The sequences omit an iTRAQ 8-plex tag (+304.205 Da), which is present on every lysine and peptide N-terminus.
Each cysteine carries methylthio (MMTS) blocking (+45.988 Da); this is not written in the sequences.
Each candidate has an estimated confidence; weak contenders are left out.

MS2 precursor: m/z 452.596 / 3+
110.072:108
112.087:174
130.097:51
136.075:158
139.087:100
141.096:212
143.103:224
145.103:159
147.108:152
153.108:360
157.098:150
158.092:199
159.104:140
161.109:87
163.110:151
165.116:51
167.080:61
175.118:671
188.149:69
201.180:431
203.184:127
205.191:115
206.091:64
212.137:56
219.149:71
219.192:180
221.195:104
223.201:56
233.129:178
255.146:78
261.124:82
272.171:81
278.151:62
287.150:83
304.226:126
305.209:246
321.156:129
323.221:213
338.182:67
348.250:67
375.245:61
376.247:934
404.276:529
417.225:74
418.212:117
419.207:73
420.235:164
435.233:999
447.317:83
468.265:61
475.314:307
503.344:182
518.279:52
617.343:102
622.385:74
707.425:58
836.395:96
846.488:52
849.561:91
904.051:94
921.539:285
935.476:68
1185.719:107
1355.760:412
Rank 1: VVFRDPYR
Conf.: 99%
Modifications: only the fixed ones
Elemental formula: C56[13C]7H98N17[15N]O15
Cleavages seen: 5 of 7
Source protein: Large ribosomal subunit protein uL2 (RPL8, P62917)
Residues: 61-68
Measured neutral mass: 1354.766 Da
Residues the ladder does not order: F3-D5
Matched peaks:
112.087 → imm. R-17
136.075 → imm. Y
158.092 → y(1)-17
175.118 → y(1)
305.209 → cleaved tag
321.156 → y(2)-17
338.182 → y(2)
404.276 → b(1)
417.225 → y(3)-18
418.212 → y(3)-17
435.233 → y(3)
503.344 → b(2)
836.395 → y(6)-17
921.539 → b(5)
935.476 → y(7)-17
1355.760 → precursor

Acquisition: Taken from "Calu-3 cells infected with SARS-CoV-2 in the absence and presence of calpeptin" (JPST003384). The sample material stems from Homo sapiens. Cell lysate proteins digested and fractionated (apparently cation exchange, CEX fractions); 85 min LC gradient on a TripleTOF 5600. Proteolytic enzyme: trypsin. Spectra were acquired on TripleTOF 5600.